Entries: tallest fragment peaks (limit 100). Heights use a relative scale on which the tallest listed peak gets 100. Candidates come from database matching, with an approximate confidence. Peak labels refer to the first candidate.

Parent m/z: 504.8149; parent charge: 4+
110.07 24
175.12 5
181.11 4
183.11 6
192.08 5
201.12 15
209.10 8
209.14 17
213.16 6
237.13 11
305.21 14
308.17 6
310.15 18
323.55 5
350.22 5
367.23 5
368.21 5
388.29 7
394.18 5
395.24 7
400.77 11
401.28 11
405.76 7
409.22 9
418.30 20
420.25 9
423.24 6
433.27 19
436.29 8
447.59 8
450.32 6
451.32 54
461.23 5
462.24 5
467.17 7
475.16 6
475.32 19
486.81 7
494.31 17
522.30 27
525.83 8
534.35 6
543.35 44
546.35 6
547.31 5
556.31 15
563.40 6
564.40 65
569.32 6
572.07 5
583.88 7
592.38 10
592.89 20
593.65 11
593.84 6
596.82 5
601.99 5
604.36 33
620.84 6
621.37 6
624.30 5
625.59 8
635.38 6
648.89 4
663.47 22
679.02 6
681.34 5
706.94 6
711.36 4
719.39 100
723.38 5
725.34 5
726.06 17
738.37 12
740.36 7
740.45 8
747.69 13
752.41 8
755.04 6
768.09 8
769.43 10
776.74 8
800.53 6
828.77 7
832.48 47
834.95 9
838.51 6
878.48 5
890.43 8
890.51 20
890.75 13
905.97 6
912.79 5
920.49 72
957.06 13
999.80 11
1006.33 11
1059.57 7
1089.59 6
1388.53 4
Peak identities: 110.07: H immonium, 181.11: int AH-28, 209.10: int AH, 209.14: int HV-28, 213.16: int IV, 237.13: int HV, 305.21: intact tag, 308.17: int AHV, 310.15: int TAH, 350.22: int HVL, 400.77: y4^2, 409.22: int TAHV, 418.30: b1, 423.24: int ITAH, 436.29: y5^2, 451.32: y1, 475.32: b2, 486.81: y6^2, 534.35: y7-18^2, 543.35: y7^2, 564.40: y2, 583.88: y8-18^2, 592.89: y8^2, 604.36: b3, 663.47: y3, 706.94: y10^2, 719.39: b4, 800.53: y4, 832.48: b5
Candidates, best first: {"(tmtpro)-LGEDIVITAHVLK(tmtpro)": 0.99}
PTMs: a TMTpro tag on the N-terminus and a TMTpro tag on K13
Formula: C80[13C]14H160N18[15N]4O25
Monoisotopic mass: 2015.2276 Da
Precursor mass error: +1.4 ppm
Share of listed intensity explained: 48%
Bond coverage: 12 of 12
Organism: Homo sapiens
Observed mass: 2015.230 Da

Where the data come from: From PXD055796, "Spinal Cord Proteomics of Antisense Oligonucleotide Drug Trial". Origin (species): Homo sapiens. Recorded for this sample: run type: fraction series; material: spinal cord tissue; extract: high-pH reversed-phase peptide fraction; fraction: 06. Protein digestion was performed with trypsin. MS instrument: Orbitrap Astral | fragmentation: HCD.